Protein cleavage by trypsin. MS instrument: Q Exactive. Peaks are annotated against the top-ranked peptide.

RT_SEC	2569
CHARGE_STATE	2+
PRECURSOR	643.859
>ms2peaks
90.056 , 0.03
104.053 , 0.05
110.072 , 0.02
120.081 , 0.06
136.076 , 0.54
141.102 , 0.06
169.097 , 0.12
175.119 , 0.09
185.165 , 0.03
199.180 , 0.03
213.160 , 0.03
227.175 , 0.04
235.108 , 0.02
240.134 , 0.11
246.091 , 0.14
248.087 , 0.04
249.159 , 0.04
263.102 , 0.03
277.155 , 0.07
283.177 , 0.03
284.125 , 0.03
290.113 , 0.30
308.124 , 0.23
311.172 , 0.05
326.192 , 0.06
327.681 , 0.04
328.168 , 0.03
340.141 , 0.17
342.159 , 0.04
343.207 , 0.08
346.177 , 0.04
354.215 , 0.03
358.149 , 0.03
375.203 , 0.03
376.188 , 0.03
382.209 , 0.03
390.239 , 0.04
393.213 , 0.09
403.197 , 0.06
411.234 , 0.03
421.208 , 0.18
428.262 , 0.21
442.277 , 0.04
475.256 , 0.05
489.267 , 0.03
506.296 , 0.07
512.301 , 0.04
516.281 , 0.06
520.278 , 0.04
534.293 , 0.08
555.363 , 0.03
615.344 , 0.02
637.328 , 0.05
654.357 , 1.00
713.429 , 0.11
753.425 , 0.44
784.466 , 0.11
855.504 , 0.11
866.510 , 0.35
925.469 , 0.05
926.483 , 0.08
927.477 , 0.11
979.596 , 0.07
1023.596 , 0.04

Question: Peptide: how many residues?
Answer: Residues: 12.

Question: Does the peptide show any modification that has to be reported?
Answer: None.

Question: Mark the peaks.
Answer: 175.119 y1 | 428.262 y4 | 654.357 y6 | 327.681 y6++ | 753.425 y7 | 866.510 y8 | 979.596 y9 | 615.344 y11++ | 308.124 b3 | 421.208 b4 | 534.293 b5 | 354.215 y3-NH3 | 411.234 y4-NH3 | 637.328 y6-NH3 | 290.113 b3-H2O | 403.197 b4-H2O | 516.281 b5-H2O | 393.213 a4 | 506.296 a5 | 185.165 int(LV-CO) | 199.180 int(LL-CO) | 213.160 int(LV) | 227.175 int(LL) | 249.159 int(YL-CO) | 277.155 int(YL) | 284.125 int(PEG) | 390.239 int(YLL) | 136.076 Y immonium

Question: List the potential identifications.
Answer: GSYLLVPEGPVR, 99%
Likely co-fragmented peptide: FDPAAAASLVPAR (2+, m/z 643.35): 263.102 b2 | 343.207 y3 | 442.277 y4 | 555.363 y5 | 713.429 y7 | 784.466 y8 | 855.504 y9 | 1023.596 y11